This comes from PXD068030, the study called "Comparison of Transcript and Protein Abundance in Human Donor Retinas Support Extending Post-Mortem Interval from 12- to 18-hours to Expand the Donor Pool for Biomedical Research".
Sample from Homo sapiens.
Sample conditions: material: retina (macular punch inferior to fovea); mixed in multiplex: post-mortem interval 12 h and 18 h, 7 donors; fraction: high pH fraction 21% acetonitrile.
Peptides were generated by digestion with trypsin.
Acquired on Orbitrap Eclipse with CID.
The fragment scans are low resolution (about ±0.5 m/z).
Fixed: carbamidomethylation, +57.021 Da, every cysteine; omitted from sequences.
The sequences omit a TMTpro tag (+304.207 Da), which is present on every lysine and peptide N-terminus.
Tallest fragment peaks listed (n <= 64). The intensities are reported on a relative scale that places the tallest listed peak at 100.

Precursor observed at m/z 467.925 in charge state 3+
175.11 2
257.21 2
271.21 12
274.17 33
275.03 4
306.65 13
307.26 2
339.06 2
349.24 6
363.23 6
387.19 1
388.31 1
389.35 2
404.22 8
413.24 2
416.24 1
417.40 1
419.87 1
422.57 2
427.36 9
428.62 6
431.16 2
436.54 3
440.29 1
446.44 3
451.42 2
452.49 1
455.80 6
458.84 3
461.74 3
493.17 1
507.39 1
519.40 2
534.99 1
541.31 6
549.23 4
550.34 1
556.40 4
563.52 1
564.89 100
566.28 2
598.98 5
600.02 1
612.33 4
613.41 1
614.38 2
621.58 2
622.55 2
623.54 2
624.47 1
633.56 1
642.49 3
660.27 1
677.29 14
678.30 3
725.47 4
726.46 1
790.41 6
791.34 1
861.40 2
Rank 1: VHAIQCDVR
Posterior probability: 99%
Formula: C53[13C]7H101N17[15N]2O17S
Monoisotopic mass: 1400.7519 Da
Explained intensity: 73%
Bond coverage: 7 of 8
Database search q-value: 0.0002
Observed mass: 1400.753 Da
Peak identities: 257.21 (y2-17); 271.21 (b2^2); 274.17 (y2); 306.65 (b3^2); 363.23 (b4^2); 404.22 (b1); 427.36 (b5^2); 541.31 (b2); 549.23 (y4); 550.34 (y4 M+1); 564.89 (b7^2); 612.33 (b3); 613.41 (b3 M+1); 614.38 (b8^2); 677.29 (y5); 678.30 (y5 M+1); 725.47 (b4); 726.46 (b4 M+1); 790.41 (y6); 791.34 (y6 M+1); 861.40 (y7)